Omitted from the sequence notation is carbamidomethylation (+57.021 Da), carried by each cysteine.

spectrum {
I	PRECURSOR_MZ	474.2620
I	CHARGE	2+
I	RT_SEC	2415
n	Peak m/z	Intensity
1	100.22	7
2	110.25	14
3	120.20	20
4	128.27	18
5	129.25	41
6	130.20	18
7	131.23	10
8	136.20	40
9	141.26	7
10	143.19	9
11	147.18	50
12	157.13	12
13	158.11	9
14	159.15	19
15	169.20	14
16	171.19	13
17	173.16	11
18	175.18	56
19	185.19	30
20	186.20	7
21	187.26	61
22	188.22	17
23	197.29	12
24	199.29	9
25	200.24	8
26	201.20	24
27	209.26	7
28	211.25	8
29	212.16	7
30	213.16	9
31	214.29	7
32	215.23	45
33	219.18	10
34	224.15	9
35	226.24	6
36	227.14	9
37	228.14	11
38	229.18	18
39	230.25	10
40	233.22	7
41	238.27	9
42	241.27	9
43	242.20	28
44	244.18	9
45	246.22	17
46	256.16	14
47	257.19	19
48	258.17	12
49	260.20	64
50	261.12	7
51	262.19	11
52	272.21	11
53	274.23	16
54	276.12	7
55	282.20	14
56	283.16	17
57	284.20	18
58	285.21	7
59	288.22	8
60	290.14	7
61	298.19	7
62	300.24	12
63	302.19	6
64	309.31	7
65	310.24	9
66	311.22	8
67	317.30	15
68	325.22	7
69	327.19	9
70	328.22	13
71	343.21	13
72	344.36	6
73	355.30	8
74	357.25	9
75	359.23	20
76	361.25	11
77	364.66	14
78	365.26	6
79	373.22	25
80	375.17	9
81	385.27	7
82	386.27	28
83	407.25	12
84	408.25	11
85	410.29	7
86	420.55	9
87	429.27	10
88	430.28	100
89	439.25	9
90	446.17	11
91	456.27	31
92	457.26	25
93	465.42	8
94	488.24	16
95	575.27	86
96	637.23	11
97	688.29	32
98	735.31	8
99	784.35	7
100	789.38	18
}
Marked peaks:
- b(2)-H2O, 141.26
- y(1)-H2O, 157.13
- b(2), 159.15
- y(1), 175.18
- b(3)-H2O, 242.20
- y(2)-H2O, 256.16
- y(2)-NH3, 257.19
- b(3), 260.20
- y(2), 274.23
- y(3) or b(4), 373.22
- p-H2O++, 465.42
- y(4), 488.24
- y(5), 575.27
- y(6), 688.29
- y(7), 789.38
Proposed sequence: ASTISN(+0.98)VVR, probability 98%
PTMs: deamidation on N6; Chemical formula: C39H70N12O15; Monoisotopic mass: 946.5084 Da; Bond coverage: 6 of 8

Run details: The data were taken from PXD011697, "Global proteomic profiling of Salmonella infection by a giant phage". Species of origin: Salmonella phage SPN3US. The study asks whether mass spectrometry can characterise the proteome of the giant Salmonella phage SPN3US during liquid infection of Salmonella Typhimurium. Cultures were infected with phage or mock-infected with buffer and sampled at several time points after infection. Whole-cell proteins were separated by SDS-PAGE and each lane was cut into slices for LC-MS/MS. The sample: material: cells; medium: M9CA medium with glucose. Digestion enzyme: trypsin. The instrument was Orbitrap Fusion Lumos. Fragment masses are of low resolution, good to about 0.5 m/z.